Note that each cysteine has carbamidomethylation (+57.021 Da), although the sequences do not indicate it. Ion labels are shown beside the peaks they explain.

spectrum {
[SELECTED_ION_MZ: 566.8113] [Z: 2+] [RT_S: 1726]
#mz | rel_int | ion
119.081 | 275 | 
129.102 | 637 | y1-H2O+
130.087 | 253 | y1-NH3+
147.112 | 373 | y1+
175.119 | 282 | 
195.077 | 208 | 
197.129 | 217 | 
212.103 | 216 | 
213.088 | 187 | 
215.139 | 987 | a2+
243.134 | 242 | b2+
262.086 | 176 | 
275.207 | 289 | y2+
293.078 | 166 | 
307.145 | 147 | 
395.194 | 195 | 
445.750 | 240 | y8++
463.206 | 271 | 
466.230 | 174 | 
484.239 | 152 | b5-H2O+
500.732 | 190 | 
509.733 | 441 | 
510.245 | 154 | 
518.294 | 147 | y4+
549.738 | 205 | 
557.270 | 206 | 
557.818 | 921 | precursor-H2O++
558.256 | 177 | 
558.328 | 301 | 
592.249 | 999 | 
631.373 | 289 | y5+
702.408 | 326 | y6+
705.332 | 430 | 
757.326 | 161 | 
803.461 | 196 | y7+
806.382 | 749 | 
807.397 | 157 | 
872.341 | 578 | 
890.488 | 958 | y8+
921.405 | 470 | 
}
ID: ELSTALQDKK
Match confidence: very high
Next best: none
PTMs: none
Elemental formula: C48H85N13O18
Matched intensity: 44%
Bond coverage: 7 of 9
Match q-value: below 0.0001
Observed mass: 1131.608 Da

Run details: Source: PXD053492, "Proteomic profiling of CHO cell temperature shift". The sample derives from Cricetulus griseus. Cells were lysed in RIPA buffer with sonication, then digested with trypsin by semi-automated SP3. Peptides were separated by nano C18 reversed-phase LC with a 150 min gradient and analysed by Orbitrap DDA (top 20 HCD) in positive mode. The sample: strain: CHO-K1 (monoclonal antibody producing); material: cells; medium: SFM-II; treatment: 37 °C (no shift). Proteins were digested with trypsin. Instrument: Orbitrap Eclipse, HCD.